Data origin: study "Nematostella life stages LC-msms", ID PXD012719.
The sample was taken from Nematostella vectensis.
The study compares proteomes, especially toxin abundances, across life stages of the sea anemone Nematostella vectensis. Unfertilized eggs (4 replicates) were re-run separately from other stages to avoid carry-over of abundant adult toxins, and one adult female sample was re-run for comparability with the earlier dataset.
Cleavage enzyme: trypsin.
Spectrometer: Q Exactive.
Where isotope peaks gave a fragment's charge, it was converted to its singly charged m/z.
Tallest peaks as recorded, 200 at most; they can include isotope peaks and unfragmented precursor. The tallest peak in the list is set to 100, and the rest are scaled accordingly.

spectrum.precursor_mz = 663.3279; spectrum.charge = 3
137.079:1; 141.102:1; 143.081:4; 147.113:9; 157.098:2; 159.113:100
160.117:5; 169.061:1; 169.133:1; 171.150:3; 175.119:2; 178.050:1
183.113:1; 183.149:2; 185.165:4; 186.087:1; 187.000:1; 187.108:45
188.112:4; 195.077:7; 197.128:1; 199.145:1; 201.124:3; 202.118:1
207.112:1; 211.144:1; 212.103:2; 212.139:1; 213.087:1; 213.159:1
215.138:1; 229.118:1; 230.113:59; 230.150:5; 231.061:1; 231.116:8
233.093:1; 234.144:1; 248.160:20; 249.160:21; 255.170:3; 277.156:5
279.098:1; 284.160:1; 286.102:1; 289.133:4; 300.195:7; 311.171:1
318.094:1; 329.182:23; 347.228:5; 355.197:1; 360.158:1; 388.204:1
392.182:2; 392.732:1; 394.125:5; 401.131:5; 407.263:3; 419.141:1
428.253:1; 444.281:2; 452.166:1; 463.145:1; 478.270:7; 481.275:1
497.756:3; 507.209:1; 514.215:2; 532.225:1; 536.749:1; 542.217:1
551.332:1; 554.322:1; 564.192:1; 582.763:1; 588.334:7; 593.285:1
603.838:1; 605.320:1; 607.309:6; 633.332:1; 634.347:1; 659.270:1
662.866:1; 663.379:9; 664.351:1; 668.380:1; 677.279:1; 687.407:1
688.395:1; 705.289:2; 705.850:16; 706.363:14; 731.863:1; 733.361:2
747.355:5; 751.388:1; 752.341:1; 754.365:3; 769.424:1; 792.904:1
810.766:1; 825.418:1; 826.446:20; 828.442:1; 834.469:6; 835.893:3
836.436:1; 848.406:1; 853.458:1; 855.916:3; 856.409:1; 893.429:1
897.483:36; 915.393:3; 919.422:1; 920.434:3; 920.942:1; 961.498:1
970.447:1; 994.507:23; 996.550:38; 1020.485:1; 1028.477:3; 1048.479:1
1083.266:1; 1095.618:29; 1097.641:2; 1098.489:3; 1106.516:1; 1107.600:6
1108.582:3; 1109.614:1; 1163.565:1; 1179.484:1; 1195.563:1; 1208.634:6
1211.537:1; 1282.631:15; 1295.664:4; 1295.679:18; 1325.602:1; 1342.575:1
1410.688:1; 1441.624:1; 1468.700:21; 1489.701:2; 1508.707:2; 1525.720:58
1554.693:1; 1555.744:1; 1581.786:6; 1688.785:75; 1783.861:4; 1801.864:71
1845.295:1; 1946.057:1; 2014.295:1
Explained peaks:
  147.113 y1 +K
  248.160 y2 +T
  347.228 y3 +V
  478.270 y4 +M
  607.309 y5 +E
  834.469 y7 +KV
  994.507 y8 +C(cam)
  497.756 y8^2
  1107.600 y9 +I
  1208.634 y10 +T
  1295.664 y11 +S
  1410.688 y12 +D
  705.850 y12^2
  1525.720 y13 +D
  1688.785 y14 +Y
  1801.864 y15 +L
  187.108 b2 +SV
  300.195 b3 +L
  230.150 y2-H2O
  1508.707 y13-NH3
  754.365 y13-H2O^2
  835.893 y14-H2O^2
  1783.861 y15-H2O
  747.355 b13-NH3^2
  159.113 a2
  183.113 internal VT-H2O
  185.165 internal VL-CO
  197.128 internal TI-H2O
  201.124 internal VT
  213.159 internal VL
  215.138 internal TI
  229.118 internal VE
  231.061 internal DD
  231.116 internal MV
  249.160 internal LY-CO
  277.156 internal LY
  279.098 internal YD
  289.133 internal C(cam)K
  318.094 internal DDS
  360.158 internal VEM
  392.182 internal LYD
  394.125 internal YDD
  419.141 internal DDST
  507.209 internal LYDD
  160.117 a2 M+1
  188.112 b2 M+1
Call: SVLYDDSTIC(cam)KVEMVTK, very high
Modifications: carbamidomethylation on C10 | Chemical formula: C85H142N20O30S2 | Explained intensity: 56% | Organism: Nematostella vectensis | Residues whose order the peaks leave open: S1-V2, K11-V12